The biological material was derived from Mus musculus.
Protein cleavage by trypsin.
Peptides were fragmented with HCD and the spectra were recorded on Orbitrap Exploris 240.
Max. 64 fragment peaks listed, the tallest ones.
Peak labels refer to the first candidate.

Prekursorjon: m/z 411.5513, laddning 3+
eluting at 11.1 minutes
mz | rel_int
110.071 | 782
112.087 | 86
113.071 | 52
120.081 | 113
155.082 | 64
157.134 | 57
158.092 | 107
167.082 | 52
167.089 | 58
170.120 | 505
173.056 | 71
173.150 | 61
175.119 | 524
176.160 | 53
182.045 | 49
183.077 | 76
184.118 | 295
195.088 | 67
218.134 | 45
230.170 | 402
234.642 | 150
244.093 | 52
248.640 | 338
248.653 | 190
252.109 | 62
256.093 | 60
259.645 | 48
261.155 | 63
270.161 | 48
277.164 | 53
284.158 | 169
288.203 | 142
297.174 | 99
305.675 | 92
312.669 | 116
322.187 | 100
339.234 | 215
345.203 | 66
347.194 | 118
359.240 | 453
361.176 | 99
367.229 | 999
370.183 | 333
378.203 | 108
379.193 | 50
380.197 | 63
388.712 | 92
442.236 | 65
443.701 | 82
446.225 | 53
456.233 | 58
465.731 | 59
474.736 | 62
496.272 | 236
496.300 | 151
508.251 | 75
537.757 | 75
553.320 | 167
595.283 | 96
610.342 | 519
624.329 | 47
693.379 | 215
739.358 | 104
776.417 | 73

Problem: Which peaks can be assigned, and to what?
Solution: 175.119 = y1, 322.187 = y2, 508.251 = y4, 595.283 = y5, 456.233 = b6^2, 158.092 = y1-NH3, 110.071 = immonium H, 112.087 = immonium R-NH3, 120.081 = immonium F, 230.170 = whole tag

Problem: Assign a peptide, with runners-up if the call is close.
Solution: [+229.1629]-DRHSGEFR (90%)
Likely interfering peptide: [+229.1629]-HEAGDM[+15.9949]M[+15.9949]GGHAIR, 4+, precursor 411.45. Ions: 288.203 = y2, 359.240 = y3, 496.272 = b2, 496.300 = y4, 553.320 = y5, 610.342 = y6, 624.329 = b4, 739.358 = b5